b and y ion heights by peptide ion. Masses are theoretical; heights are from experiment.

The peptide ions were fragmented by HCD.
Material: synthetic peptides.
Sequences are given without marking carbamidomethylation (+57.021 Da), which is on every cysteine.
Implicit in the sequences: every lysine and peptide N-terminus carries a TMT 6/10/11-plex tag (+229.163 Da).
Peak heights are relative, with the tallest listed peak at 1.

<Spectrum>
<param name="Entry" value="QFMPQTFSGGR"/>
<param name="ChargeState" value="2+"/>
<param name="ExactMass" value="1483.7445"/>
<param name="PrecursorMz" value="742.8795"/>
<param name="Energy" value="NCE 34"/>
<mass>175.12 232.14 289.16 358.23 376.19 505.30 523.26 624.31 636.34 752.37 849.42 861.45 962.50 980.46 1109.57 1127.53 1196.60 1310.64</mass>
<rel_int>0.210 0.020 0.060 0.930 0.110 0.730 0.080 0.070 1.000 0.050 0.840 0.190 0.130 0.280 0.070 0.490 0.040 0.070</rel_int>
<label>"y1" "y2" "y3" "b1" "y4" "b2" "y5" "y6" "b3" "y7" "y8" "b5" "b6" "y9" "b7" "y10" "b8" "b10"</label>
</Spectrum>

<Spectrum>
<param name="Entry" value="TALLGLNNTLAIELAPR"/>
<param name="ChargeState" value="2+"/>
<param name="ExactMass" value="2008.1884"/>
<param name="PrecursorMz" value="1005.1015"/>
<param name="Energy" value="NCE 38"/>
<mass>175.12 272.17 331.22 343.21 402.26 456.29 515.34 585.34 628.42 685.44 698.42 769.46 798.53 882.54 912.57 983.59 1026.61 1097.63 1127.66 1211.67 1240.75 1311.78 1324.76 1381.78 1424.87 1494.86 1553.91 1607.95 1678.98</mass>
<rel_int>0.120 0.250 0.450 0.140 0.890 0.400 1.000 0.100 0.460 0.340 0.080 0.120 0.180 0.090 0.100 0.120 0.070 0.090 0.070 0.160 0.050 0.070 0.060 0.360 0.020 0.160 0.020 0.060 0.070</rel_int>
<label>"y1" "y2" "b1" "y3" "b2" "y4" "b3" "y5" "b4" "b5" "y6" "y7" "b6" "y8" "b7" "y9" "b8" "y10" "b9" "y11" "b10" "b11" "y12" "y13" "b12" "y14" "b13" "y15" "y16"</label>
</Spectrum>

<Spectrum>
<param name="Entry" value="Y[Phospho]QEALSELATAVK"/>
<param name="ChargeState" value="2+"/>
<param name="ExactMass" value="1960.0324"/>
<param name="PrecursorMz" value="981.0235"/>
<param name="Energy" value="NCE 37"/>
<mass>376.28 473.20 475.34 546.38 601.26 647.43 718.47 730.30 801.34 831.55 960.59 1047.62 1130.50 1160.71 1231.75 1243.58 1314.62 1585.77</mass>
<rel_int>1.000 0.240 0.320 0.190 0.150 0.200 0.160 0.270 0.240 0.100 0.070 0.120 0.150 0.040 0.070 0.090 0.060 0.030</rel_int>
<label>"y1" "b1" "y2" "y3" "b2" "y4" "y5" "b3" "b4" "y6" "y7" "y8" "b7" "y9" "y10" "b8" "b9" "b12"</label>
</Spectrum>

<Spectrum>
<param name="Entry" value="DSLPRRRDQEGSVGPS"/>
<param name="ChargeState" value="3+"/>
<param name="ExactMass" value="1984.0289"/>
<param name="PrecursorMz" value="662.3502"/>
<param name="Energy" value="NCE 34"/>
<mass>203.10 260.12 345.20 359.19 399.74 477.79 503.25 545.31 555.84 613.35 677.38 741.90 760.35 777.41 798.47 820.93 863.46 891.97</mass>
<rel_int>1.000 0.530 0.620 0.080 0.120 0.170 0.060 0.110 0.690 0.400 0.100 0.090 0.220 0.070 0.090 0.570 0.100 0.220</rel_int>
<label>"y2" "y3" "b1" "y4" "b5(2+)" "b6(2+)" "y6" "b3" "b7(2+)" "b8(2+)" "b9(2+)" "b10(2+)" "y8" "y14(2+)" "b5" "y15(2+)" "b13(2+)" "b14(2+)"</label>
</Spectrum>

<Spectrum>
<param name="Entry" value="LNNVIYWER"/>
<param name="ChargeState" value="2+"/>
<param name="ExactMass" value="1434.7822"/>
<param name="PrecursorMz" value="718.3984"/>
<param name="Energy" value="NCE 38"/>
<mass>175.12 304.16 343.25 457.30 490.24 571.34 653.30 670.41 766.39 783.49 865.46 946.56 979.50 1093.54 1132.64 1261.68</mass>
<rel_int>1.000 0.090 0.320 0.170 0.100 0.500 0.110 0.620 0.100 0.490 0.060 0.250 0.060 0.190 0.040 0.070</rel_int>
<label>"y1" "y2" "b1" "b2" "y3" "b3" "y4" "b4" "y5" "b5" "y6" "b6" "y7" "y8" "b7" "b8"</label>
</Spectrum>

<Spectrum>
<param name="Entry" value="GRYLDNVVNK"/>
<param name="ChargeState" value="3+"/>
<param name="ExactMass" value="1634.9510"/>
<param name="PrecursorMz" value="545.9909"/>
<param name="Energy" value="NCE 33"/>
<mass>222.15 295.20 303.68 360.22 376.28 417.74 474.76 490.32 524.29 573.83 589.39 630.85 688.46 802.50 834.47 1047.58</mass>
<rel_int>0.030 0.010 0.020 0.020 0.090 1.000 0.160 0.360 0.190 0.150 0.250 0.040 0.040 0.220 0.020 0.010</rel_int>
<label>"b2(2+)" "y3(2+)" "b3(2+)" "b4(2+)" "y1" "b5(2+)" "b6(2+)" "y2" "b7(2+)" "b8(2+)" "y3" "b9(2+)" "y4" "y5" "b5" "b7"</label>
</Spectrum>